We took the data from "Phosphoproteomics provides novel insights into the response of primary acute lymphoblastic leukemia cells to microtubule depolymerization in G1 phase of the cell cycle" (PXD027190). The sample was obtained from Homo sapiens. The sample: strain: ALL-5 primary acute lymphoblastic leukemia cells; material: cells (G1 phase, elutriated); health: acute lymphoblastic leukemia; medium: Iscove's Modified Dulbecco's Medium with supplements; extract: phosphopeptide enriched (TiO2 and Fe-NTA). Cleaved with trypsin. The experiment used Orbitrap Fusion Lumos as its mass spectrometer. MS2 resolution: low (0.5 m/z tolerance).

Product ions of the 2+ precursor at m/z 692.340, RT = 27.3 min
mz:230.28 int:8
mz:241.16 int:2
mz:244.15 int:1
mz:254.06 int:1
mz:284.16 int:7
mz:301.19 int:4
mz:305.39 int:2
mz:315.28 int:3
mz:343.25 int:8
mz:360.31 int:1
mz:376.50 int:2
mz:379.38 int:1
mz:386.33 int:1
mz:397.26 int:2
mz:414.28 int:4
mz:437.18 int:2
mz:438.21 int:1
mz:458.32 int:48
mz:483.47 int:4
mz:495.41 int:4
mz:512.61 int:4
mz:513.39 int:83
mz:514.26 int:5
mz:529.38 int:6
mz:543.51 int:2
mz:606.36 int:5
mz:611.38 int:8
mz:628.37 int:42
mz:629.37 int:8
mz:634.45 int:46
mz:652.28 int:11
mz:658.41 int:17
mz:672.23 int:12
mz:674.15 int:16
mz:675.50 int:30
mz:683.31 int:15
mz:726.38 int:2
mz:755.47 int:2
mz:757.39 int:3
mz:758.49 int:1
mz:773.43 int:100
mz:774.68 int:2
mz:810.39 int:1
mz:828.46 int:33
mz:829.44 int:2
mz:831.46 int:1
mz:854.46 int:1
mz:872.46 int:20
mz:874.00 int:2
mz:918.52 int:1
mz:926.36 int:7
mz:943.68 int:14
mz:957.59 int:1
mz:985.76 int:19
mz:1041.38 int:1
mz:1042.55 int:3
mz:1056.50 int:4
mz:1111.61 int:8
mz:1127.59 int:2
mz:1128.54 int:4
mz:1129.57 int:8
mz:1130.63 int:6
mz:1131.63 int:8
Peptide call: [TMT6plex]-LDAEDVIGS[Phospho]R
ID confidence: 0.99
Competing matches: nothing close
Modified residues: a TMT 6/10/11-plex tag on the N-terminus and phosphorylation on S9
Theoretical neutral mass: 1382.6646 Da
Share of listed intensity explained: 69%
Bonds covered: 8 of 9
Protein match: Proliferation marker protein Ki-67 (MKI67, P46013)
Taxon: Homo sapiens
Neutral mass: 1382.665 Da
Order not fixed by the main ion series: S9-R10
Fragment ions:
244.15	y2-H3PO4
301.19	y3-H3PO4
315.28	a1
343.25	b1
414.28	y4-H3PO4
458.32	b2
513.39	y5-H3PO4
514.26	y5-H3PO4 iso1
529.38	b3
611.38	y5
628.37	y6-H3PO4
629.37	y6-H3PO4 iso1
658.41	b4
683.31	precursor-H2O++
757.39	y7-H3PO4
758.49	y7-H3PO4 iso1
773.43	b5
828.46	y8-H3PO4
829.44	y8-H3PO4 iso1
872.46	b6
926.36	y8
943.68	y9-H3PO4
985.76	b7
1042.55	b8
1111.61	b9-H3PO4